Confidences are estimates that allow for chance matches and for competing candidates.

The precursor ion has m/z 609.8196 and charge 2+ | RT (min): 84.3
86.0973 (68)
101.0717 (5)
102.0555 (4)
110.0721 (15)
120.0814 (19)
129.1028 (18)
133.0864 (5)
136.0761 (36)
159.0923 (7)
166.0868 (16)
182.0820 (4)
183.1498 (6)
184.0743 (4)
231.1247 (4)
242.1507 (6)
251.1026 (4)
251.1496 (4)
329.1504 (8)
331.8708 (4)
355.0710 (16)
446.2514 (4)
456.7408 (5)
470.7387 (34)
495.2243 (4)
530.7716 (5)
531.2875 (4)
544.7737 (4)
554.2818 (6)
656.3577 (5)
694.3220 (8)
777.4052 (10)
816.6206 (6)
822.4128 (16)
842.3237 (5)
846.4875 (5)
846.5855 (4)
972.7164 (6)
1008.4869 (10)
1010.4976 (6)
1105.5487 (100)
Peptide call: IPWKHIDYF
Conf.: 0.98
Monoisotopic mass: 1217.6233 Da
Error: +1.1 ppm
Matched intensity: 64%
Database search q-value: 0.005
Protein match: Unconventional myosin-Id (MYO1D, O94832)
Protein's organism: Homo sapiens
Annotation:
86.0973 (68) imm. L/I
101.0717 (5) ?
102.0555 (4) ?
110.0721 (15) imm. H
120.0814 (19) imm. F
129.1028 (18) ?
133.0864 (5) ?
136.0761 (36) imm. Y
159.0923 (7) imm. W
166.0868 (16) y1
182.0820 (4) ?
183.1498 (6) a2
184.0743 (4) ?
231.1247 (4) ?
242.1507 (6) ?
251.1026 (4) ?
251.1496 (4) int. HI
329.1504 (8) y2
331.8708 (4) ?
355.0710 (16) ?
446.2514 (4) ?
456.7408 (5) ?
470.7387 (34) ?
495.2243 (4) ?
530.7716 (5) ?
531.2875 (4) ?
544.7737 (4) ?
554.2818 (6) ?
656.3577 (5) ?
694.3220 (8) y5
777.4052 (10) int. PWKHID
816.6206 (6) ?
822.4128 (16) y6
842.3237 (5) ?
846.4875 (5) ?
846.5855 (4) ?
972.7164 (6) ?
1008.4869 (10) y7
1010.4976 (6) ?
1105.5487 (100) y8

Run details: Species of origin: Homo sapiens. Conditions of this sample: material: ovarian tumor tissue; clinical group: high-grade serous ovarian carcinoma; extract: MHC class I immunoprecipitated peptides (W6/32). Proteolytic digestion was not part of the sample preparation. The instrument in this experiment was Q Exactive HF.